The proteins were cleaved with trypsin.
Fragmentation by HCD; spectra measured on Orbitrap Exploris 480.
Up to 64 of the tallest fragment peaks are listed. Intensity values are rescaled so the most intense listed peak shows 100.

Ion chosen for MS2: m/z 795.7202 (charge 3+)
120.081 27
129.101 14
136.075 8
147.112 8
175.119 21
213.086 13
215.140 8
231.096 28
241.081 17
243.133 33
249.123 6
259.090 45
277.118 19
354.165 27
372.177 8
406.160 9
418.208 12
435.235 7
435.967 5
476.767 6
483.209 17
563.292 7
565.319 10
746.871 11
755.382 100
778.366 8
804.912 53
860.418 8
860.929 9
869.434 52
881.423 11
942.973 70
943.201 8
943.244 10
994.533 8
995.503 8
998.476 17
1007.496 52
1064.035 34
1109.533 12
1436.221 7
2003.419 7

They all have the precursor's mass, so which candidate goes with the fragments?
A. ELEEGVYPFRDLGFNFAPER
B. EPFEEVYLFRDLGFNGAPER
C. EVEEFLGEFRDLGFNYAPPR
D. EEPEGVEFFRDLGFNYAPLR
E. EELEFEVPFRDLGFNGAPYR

Which one? E, EELEFEVPFRDLGFNGAPYR. The matched b and y ions number 5 for A, 1 for B, 1 for C, 3 for D and 13 for E.

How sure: firm
Matched peaks: 175.119 [y1]; 435.235 [y3]; 563.292 [y5]; 881.423 [y8]; 1109.533 [y10]; 755.382 [y13(2+)]; 804.912 [y14(2+)]; 869.434 [y15(2+)]; 942.973 [y16(2+)]; 1007.496 [y17(2+)]; 1064.035 [y18(2+)]; 259.090 [b2]; 372.177 [b3]; 418.208 [y3-NH3]; 746.871 [y13-NH3(2+)]; 860.929 [y15-NH3(2+)]; 998.476 [y17-H2O(2+)]; 241.081 [b2-H2O]; 354.165 [b3-H2O]; 483.209 [b4-H2O]; 231.096 [a2]; 215.140 [int. EL-CO]; 243.133 [int. EL]; 249.123 [int. EF-CO]; 277.118 [int. EF]; 406.160 [int. EFE]; 120.081 [immonium F]; 136.075 [immonium Y]